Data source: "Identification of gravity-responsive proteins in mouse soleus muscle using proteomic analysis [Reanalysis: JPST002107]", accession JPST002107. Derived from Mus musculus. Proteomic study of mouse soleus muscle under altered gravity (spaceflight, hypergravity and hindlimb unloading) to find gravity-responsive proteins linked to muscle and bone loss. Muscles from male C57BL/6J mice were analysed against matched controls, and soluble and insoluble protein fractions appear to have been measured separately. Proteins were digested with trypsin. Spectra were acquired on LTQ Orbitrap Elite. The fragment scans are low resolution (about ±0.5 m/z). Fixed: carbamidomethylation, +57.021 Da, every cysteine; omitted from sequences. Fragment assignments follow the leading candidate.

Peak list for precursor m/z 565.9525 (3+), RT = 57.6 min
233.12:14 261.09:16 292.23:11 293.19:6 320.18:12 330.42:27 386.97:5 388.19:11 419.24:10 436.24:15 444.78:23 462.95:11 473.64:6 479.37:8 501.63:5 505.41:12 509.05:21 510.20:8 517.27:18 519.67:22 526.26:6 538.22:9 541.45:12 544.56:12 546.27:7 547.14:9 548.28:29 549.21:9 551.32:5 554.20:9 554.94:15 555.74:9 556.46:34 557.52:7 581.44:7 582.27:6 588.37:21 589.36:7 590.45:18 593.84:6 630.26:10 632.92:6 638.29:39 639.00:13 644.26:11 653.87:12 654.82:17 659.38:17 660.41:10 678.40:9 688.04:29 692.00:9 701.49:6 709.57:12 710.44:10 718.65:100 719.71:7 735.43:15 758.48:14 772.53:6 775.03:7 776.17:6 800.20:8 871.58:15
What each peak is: -
Proposed peptides: unknown
Precursor neutral mass: 1694.836 Da